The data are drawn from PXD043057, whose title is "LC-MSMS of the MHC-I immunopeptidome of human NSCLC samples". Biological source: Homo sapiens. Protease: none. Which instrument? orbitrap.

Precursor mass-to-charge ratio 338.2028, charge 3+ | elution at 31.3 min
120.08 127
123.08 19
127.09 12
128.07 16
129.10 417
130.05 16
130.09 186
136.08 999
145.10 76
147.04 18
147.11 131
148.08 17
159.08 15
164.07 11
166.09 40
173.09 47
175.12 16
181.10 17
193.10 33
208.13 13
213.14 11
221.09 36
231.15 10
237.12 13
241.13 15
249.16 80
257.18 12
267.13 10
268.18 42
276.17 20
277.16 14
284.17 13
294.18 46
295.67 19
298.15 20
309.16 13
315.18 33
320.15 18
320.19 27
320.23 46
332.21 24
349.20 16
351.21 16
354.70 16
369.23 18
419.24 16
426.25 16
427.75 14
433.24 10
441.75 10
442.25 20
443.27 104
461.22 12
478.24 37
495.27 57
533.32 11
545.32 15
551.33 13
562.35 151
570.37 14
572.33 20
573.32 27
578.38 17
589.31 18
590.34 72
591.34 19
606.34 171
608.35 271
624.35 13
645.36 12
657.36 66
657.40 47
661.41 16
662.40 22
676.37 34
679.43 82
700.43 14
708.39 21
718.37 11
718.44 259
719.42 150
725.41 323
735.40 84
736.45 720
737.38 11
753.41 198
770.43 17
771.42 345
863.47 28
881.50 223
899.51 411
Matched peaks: y1 (147.11), y2 (294.18), y4 (578.38), y5 (679.43), y6 (736.45), y7 (899.51), b2 (277.16), b6 (719.42), y1-H2O (129.10), y1-NH3 (130.09), y2-H2O (276.17), y5-H2O (661.41), y5-NH3 (662.40), y6-H2O (718.44), y7-H2O (881.50), y7-NH3++ (441.75), b5-H2O (573.32), b6-H2O++ (351.21), a2 (249.16), int GT (159.08), int YG-CO (193.10), int YG (221.09), int GTR (315.18), int GTRK (443.27), int YGTR (478.24), int TRKF (533.32), imm(F) (120.08), imm(Y) (136.08)
Sequence: IYGTRKFK (99%)
Mods: none | Molecular formula: C48H77N13O11 | Bond coverage: 6 of 7